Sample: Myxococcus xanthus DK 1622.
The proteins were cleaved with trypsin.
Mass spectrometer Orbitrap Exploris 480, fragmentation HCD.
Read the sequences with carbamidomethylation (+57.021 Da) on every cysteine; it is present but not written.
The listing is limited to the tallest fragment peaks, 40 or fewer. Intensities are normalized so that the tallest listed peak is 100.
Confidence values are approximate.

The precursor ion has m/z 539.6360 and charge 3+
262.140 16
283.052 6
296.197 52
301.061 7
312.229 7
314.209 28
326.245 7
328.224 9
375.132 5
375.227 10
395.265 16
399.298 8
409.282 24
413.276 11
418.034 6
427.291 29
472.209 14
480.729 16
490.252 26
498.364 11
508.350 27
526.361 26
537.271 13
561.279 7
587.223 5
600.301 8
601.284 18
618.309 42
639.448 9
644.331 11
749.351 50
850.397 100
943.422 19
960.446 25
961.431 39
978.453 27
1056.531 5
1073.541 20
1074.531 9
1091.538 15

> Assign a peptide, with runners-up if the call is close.
VLVTLLQTMQDLDK [99%]

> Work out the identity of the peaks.
- y2, 262.14
- y3, 375.23
- y4, 490.25
- y5, 618.31
- y6, 749.35
- y7, 850.40
- y8, 978.45
- y9, 1091.54
- b3, 312.23
- b4, 413.28
- b5, 526.36
- b6, 639.45
- y5-H2O, 600.30
- y5-NH3, 601.28
- y8-H2O, 960.45
- y8-NH3, 961.43
- y8-H2O²⁺, 480.73
- y9-H2O, 1073.54
- y9-H2O²⁺, 537.27
- y11-H2O²⁺, 644.33
- b4-H2O, 395.27
- b5-H2O, 508.35
- a5, 498.36
- internal LVT-H2O, 296.20
- internal LVT, 314.21
- internal TLL, 328.22
- internal MQD, 375.13
- internal LVTL, 427.29

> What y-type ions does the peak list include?
y2, y3, y4, y5, y6, y7, y8 and y9.

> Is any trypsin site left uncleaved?
None present.